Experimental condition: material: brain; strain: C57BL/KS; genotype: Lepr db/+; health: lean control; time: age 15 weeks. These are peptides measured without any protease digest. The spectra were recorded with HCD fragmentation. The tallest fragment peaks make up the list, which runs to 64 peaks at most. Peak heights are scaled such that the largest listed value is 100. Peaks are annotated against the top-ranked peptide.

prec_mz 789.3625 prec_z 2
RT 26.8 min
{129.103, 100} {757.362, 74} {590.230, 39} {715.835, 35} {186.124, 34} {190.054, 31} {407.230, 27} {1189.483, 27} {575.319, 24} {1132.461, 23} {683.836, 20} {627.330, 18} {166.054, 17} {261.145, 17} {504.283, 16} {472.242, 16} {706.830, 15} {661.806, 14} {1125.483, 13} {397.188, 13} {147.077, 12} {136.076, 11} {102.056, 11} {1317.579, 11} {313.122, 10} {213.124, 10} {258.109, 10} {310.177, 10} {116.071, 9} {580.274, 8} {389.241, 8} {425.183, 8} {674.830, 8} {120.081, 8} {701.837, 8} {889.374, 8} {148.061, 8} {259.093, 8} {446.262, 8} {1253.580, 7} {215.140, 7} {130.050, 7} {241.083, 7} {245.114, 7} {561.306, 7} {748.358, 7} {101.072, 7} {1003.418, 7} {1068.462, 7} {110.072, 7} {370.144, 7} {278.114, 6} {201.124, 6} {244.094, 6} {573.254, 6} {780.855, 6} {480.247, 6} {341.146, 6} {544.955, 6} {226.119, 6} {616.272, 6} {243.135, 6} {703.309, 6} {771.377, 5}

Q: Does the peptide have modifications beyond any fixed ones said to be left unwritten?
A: Yes, the peptide bears acetylation on the N-terminus and oxidation on M1.

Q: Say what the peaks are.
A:
102.056,Imm-E
130.050,y1-H2O
148.061,y1
190.054,b1
243.135,y2-H2O
261.145,y2
389.241,y3
446.262,y4
703.309,b5
706.830,b12-H2O²⁺
715.835,b12²⁺
757.362,prec-CH4SO²⁺
780.855,prec-NH3²⁺
889.374,b7
1003.418,b8
1068.462,b9-CH4SO
1125.483,b10-CH4SO
1132.461,b9
1189.483,b10
1253.580,b11-CH4SO
1317.579,b11

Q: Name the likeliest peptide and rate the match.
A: [Acetyl]-M[Oxidation]EEVRGENEGKLE
Reliability: 99%
Could also be: none

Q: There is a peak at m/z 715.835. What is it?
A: The ion observed at m/z 715.835 is b12²⁺. It represents the first 12 residues (MEEVRGENEGKL), charge 2+.

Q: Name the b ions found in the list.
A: b1, b5, b7, b8, b9, b10, b11 and b12.

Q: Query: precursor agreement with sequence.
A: The calculated value is m/z 789.3592, and the resulting error is +4.1 ppm.